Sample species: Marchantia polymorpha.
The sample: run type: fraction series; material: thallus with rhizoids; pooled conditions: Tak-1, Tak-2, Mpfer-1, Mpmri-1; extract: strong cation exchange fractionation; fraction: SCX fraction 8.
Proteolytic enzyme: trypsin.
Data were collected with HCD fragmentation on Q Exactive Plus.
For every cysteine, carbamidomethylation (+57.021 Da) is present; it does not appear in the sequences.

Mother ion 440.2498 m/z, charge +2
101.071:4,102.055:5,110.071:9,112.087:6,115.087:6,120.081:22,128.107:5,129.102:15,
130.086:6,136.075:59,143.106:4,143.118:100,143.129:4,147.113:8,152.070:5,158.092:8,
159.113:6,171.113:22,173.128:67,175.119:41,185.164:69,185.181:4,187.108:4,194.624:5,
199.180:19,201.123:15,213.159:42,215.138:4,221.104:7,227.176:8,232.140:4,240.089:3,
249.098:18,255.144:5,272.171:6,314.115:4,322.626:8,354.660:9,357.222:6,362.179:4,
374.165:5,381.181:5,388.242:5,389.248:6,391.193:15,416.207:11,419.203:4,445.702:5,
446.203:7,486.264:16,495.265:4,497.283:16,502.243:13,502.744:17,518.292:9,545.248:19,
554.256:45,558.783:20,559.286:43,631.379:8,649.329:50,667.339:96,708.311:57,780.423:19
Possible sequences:
- VLLYSER (99%)
Modifications: none | Chemical formula: C40H66N10O12 | Calculated monoisotopic mass: 878.4862 Da | Share of listed intensity explained: 40% | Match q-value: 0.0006 | Source protein: CYRIA/CYRIB Rac1 binding domain-containing protein (Mp_5g00460, A0AAF6BDG3) | Species: Marchantia polymorpha | Residues whose order the peaks leave open: S5-E6
Identified fragments: 102.055 is immonium E, 112.087 is immonium R-NH3, 136.075 is immonium Y, 158.092 is y1-NH3, 175.119 is y1, 185.164 is a2, 213.159 is b2, 374.165 is y3-NH3, 391.193 is y3, 554.256 is y4, 649.329 is y5-H2O, 667.339 is y5, 780.423 is y6